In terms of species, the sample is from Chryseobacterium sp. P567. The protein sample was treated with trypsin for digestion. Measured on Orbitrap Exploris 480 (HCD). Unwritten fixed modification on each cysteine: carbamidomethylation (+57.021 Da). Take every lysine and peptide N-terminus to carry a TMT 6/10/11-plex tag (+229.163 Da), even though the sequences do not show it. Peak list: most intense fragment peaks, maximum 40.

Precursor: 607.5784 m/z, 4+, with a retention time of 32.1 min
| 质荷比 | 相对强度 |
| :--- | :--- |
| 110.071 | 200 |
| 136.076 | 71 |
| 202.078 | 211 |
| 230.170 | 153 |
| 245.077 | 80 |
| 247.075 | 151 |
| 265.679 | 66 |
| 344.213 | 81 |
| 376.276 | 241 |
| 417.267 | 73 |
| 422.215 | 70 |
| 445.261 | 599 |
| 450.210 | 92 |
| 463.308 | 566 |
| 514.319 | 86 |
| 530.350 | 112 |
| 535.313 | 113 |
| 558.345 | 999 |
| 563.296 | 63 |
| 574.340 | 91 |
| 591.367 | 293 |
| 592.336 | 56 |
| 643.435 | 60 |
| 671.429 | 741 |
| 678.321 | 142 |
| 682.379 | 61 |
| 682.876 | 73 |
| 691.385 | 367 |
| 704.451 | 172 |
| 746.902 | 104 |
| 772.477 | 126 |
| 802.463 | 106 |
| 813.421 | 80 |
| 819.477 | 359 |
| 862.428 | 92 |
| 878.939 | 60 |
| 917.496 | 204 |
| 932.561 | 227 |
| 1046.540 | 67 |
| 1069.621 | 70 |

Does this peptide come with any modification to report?
No modification to report.

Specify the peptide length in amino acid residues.
17 residues in total.

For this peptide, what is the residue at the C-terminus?
K (lysine).

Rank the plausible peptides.
- NTLIMDEPTNHLDIQSK: 0.99

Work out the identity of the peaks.
558.35 [b3], 671.43 [b4], 445.26 [b2], 463.31 [y2], 691.39 [y10^2], 819.48 [y5], 591.37 [y3], 376.28 [y1], 932.56 [y6], 917.50 [b6], 110.07 [imm. H], 704.45 [y4], 230.17 [intact tag], 247.08 [internal MD], 678.32 [internal PTNHLD], 535.31 [y7^2], 530.35 [a3], 802.46 [b5], 746.90 [y11-H2O^2], 450.21 [internal PTNH], 862.43 [b13^2], 574.34 [y3-NH3], 344.21 [b1], 245.08 [internal DE], 813.42 [y12^2], 682.88 [y10-NH3^2], 417.27 [a2], 1069.62 [y7], 1046.54 [b7], 563.30 [internal PTNHL], 682.38 [y10-H2O^2], 878.94 [y13^2], 643.44 [a4], 592.34 [y8^2]

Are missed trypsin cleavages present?
Missed cleavages: none.